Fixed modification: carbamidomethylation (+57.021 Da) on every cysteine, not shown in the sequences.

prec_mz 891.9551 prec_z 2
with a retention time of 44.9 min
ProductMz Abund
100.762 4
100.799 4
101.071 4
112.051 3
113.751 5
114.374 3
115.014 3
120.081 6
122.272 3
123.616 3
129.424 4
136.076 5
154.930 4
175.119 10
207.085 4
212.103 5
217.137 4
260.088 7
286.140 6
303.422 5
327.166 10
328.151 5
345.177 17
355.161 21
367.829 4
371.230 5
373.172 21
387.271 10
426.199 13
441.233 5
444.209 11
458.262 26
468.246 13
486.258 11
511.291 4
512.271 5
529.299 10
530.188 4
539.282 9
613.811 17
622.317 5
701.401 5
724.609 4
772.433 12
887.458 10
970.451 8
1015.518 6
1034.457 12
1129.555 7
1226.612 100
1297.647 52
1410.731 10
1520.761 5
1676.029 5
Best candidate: SN[Deamidated]GLIAPNQDAQADVLR
Certainty: strong, 95%
Molecular formula: C74H123N23O28 | Observed mass: 1781.896 Da
Fragment assignments: 175.119 = y1 +R, 387.271 = y3 +VL, 701.401 = y6 +QAD, 772.433 = y7 +A, 887.458 = y8 +D, 1015.518 = y9 +Q, 1129.555 = y10 +N, 1226.612 = y11 +P, 613.811 = y11++, 1297.647 = y12 +A, 1410.731 = y13 +I, 260.088 = b3 +SN[Deamidated]G, 373.172 = b4 +L, 486.258 = b5 +I, 355.161 = b4-H2O, 468.246 = b5-H2O, 539.282 = b6-H2O, 345.177 = a4, 458.262 = a5, 212.103 = PN internal, 286.140 = N[Deamidated]GL internal, 101.071 = imm. Q

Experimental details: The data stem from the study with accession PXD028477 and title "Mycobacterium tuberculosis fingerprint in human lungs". The study's record names Homo sapiens and Mycobacterium tuberculosis H37Rv. Recorded for this sample: material: exhaled breath condensate; extract: total protein, trypsin digest. Peptides were produced with trypsin as the protease. Instrument for these spectra: Q Exactive HF-X.